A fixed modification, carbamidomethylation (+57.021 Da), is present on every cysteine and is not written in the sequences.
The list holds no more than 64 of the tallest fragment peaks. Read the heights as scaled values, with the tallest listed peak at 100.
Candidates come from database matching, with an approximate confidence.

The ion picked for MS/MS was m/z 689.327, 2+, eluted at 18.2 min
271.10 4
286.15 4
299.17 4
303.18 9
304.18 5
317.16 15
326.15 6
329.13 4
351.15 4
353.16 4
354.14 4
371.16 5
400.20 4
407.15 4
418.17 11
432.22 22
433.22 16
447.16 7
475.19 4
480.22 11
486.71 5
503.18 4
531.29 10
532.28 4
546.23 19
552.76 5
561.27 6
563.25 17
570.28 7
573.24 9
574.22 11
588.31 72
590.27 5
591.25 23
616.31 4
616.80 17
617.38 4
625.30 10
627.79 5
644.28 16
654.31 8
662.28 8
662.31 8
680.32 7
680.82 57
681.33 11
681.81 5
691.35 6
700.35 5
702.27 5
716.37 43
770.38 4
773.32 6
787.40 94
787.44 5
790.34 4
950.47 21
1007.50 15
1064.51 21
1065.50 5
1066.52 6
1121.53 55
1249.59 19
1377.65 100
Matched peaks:
- precursor+, 1377.65
- y8+, 787.40
- y6+, 588.31
- precursor-NH3++, 680.82
- y12+, 1121.53
- y7+, 716.37
- b7+, 591.25
- y4+, 432.22
- y11+, 1064.51
- y9+, 950.47
- y13+, 1249.59
- a7+, 563.25
- b8-H2O+, 644.28
- y10+, 1007.50
- b7-NH3+, 574.22
- y5+, 531.29
- y13++, 625.30
- b7-H2O+, 573.24
- y3+, 303.18
- b8+, 662.28
- precursor-H2O++, 680.32
- b9-NH3+, 773.32
- y12++, 561.27
- b5+, 371.16
- y12-NH3++, 552.76
- b5-H2O+, 353.16
- y8-NH3+, 770.38
- b9+, 790.34
- y3-NH3+, 286.15
- y13-H2O++, 616.31
- b5-NH3+, 354.14
Sequence: AGQGGGYAQGVEGAR
Probability: 99%
Mods: none; Calculated monoisotopic mass: 1376.6433 Da; Share of listed intensity explained: 75%; Organism: Caulobacter vibrioides; Precursor neutral mass: 1376.639 Da

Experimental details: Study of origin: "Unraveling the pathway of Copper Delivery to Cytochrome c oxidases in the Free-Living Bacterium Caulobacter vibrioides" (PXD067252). The sample analysed here came from Caulobacter vibrioides NA1000. Experimental condition: strain: NA1000; material: whole cells. The protease here was trypsin. For these measurements the instrument was timsTOF Pro.